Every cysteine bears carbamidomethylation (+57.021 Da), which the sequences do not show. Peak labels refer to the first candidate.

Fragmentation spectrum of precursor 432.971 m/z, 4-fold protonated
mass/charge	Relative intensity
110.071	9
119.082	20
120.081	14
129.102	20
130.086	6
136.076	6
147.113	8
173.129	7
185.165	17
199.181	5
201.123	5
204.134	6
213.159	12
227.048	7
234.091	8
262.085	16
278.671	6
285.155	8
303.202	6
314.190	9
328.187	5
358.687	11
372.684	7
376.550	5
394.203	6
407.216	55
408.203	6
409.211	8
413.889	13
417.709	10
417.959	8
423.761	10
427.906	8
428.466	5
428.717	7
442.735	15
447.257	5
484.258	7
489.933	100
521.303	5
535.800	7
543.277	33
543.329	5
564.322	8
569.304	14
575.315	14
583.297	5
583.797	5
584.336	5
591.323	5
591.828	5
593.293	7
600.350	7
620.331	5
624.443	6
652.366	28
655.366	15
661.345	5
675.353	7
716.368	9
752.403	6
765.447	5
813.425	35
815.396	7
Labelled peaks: y1 +K 147.113, y2 +G 204.134, y3 +V 303.202, y5 +HE 569.304, y5^2 285.155, y6 +F 716.368, y6^2 358.687, y7 +P 813.425, y7^2 407.216, y8^2 +A 442.735, y11^3 +RQL 427.906, y12^3 +W 489.933, y13^3 +C 543.277, b2 +TC 262.085, y1-18 129.102, y1-17 130.086, a2 234.091, p-18^4 428.466, p-17^4 428.717, imm H 110.071, imm F 120.081
Potential peptides:
1) TCWRQLAPFHEVGK (high)
Molecular formula: C78H117N23O20S | Calculated monoisotopic mass: 1727.8566 Da | Intensity explained: 53% | Backbone bonds with an ion: 10 of 13 | Stretches of unproven order: R4-L6, H10-E11

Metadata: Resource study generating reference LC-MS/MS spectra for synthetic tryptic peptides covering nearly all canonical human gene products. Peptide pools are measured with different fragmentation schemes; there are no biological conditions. Experimental condition: run type: standard. Peptide fragmentation: HCD. Source: synthetic peptides.